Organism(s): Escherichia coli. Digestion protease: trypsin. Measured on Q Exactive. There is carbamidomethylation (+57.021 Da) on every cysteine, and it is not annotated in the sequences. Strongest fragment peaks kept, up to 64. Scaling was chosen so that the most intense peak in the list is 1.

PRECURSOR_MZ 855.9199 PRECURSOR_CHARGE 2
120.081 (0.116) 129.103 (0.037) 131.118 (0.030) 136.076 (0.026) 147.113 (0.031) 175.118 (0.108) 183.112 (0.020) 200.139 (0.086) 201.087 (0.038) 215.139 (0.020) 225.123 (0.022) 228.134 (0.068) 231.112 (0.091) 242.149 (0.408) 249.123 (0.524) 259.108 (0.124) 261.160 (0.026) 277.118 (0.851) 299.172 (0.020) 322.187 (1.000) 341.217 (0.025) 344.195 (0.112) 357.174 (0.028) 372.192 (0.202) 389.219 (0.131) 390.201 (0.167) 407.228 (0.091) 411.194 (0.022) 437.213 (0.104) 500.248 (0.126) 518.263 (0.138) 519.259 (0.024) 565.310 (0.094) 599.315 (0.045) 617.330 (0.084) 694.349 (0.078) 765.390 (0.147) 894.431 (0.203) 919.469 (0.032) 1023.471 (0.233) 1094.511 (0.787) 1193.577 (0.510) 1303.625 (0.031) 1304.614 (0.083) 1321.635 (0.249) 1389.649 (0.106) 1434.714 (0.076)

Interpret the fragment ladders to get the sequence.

Given a precursor m/z of 855.9199 and a charge of 2+, the neutral mass equals 1709.825 Da.

y fragments, read from the C-terminus, starting with one water and one proton (19.018):
y1 175.118: +156.100 = R
y2 322.187: +147.069 = F
y3 437.213: +115.026 = D
y4 565.310: +128.097 = K
y5 694.349: +129.039 = E
y6 765.390: +71.041 = A
y7 894.431: +129.041 = E
y8 1023.471: +129.040 = E
y9 1094.511: +71.040 = A
y10 1193.577: +99.066 = V
y11 1321.635: +128.058 = Q
y12 1434.714: +113.079 = L/I
From: last y ion; to: whole peptide (MH+); difference: 276.12 = perhaps E + F (order unknown)

b ladder, starting at 1.007 for a proton, read from the N-terminus:
b2 277.118: +276.111 = perhaps E + F (order unknown)
b3 390.201: +113.083 = L/I
b4 518.263: +128.062 = Q
b5 617.330: +99.067 = V
b ion 1389.649: +772.319 = a gap, left open
End of the b ladder to MH+ - H2O: 303.17 = perhaps F + R (order unknown)

The steps fix [276.111]LQVAEEAEKDFR, where a mass stands for residues that they leave open. I and L are not distinguished.

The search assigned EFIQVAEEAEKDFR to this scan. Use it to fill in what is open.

Gap 276.111 -> EF (276.111)
Calculated mass 1709.826 Da; observed 1709.825 Da.

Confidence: almost certain
Fragment ions: 120.08 (imm(F)), 175.12 (y1), 200.14 (internal QV-CO), 201.09 (internal AE), 228.13 (internal QV), 242.15 (internal IQ), 249.12 (a2), 259.11 (b2-H2O), 261.16 (internal FI), 277.12 (b2), 299.17 (internal QVA), 322.19 (y2), 341.22 (internal IQV), 372.19 (b3-H2O), 389.22 (internal FIQ), 390.20 (b3), 437.21 (y3), 500.25 (b4-H2O), 518.26 (b4), 565.31 (y4), 599.32 (b5-H2O), 617.33 (b5), 694.35 (y5), 765.39 (y6), 894.43 (y7), 1023.47 (y8), 1094.51 (y9), 1193.58 (y10), 1303.63 (y11-H2O), 1304.61 (y11-NH3), 1321.64 (y11), 1389.65 (b12), 1434.71 (y12)